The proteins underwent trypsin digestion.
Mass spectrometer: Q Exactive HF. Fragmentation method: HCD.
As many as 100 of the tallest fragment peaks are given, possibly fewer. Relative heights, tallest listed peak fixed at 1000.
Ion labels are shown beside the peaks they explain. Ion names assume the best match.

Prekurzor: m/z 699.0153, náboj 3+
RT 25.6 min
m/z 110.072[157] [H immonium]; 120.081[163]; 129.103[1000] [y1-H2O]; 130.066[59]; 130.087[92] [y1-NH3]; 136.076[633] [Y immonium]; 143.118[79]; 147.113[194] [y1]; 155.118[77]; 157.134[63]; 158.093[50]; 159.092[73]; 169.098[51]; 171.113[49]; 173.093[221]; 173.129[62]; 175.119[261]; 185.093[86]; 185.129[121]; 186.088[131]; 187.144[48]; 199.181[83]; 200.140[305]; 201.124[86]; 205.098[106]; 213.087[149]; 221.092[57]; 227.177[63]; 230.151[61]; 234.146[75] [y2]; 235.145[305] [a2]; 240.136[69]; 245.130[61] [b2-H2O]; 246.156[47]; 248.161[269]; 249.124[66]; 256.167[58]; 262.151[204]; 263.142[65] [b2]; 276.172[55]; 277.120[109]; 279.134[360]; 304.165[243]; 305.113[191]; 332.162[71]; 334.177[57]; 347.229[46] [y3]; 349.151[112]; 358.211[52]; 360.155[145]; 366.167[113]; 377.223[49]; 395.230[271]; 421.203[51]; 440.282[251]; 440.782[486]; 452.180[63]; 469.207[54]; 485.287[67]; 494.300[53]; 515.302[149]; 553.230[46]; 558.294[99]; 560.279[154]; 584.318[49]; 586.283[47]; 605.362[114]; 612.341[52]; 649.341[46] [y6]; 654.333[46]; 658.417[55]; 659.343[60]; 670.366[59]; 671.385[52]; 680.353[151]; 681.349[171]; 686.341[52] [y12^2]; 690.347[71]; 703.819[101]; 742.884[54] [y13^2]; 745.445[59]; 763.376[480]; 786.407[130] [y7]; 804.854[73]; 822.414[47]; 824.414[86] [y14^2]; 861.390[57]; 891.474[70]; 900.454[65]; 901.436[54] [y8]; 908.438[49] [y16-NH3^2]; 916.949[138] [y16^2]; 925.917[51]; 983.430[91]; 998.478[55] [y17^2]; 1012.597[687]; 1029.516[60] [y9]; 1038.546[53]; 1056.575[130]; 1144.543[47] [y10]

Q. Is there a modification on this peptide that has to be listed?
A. No modifications to list.

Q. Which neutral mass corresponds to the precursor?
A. Multiplying (m/z − 1.00728) by 3 gives a neutral mass of 2094.024 Da.

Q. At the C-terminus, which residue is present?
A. Lysine [K].

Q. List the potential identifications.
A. VYGQYLNLDKDHNGMLSK
ID confidence: very strong, 99%